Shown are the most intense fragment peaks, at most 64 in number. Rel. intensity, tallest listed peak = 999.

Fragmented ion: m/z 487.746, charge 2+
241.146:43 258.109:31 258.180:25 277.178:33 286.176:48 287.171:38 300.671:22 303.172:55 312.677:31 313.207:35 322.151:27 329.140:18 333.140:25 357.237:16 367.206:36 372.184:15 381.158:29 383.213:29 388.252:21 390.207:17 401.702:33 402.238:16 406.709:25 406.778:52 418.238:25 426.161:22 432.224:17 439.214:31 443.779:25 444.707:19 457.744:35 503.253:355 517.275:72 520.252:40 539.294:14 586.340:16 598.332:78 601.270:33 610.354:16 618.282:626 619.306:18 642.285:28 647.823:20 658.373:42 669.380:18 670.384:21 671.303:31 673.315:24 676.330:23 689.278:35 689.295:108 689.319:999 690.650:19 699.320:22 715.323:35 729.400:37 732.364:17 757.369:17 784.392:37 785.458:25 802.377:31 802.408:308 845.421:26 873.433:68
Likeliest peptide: TAIADAEQR
Probability correct: 99%
Modifications: none; Explained intensity: 63%; Neutral mass: 973.477 Da; Cleavage: one end was not made by the enzyme; Order not fixed by the main ion series: Q8-R9
Marked peaks: int EQ = 258.109, a3 = 258.180, b3 = 286.176, y2 = 303.172, y7++ = 401.702, y3 = 432.224, y4 = 503.253, y5 = 618.282, y6-H2O = 671.303, y6 = 689.319, y7-H2O = 784.392, y7 = 802.408, y8 = 873.433

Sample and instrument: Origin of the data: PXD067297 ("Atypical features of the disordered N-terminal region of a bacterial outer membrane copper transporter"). Sample: Caulobacter vibrioides NA1000. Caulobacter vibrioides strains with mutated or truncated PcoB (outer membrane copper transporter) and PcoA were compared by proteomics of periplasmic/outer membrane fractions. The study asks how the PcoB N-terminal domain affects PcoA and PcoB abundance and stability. Conditions of this sample: strain: NA1000; medium: PYE. Digested with trypsin. The mass spectrometer was timsTOF Pro.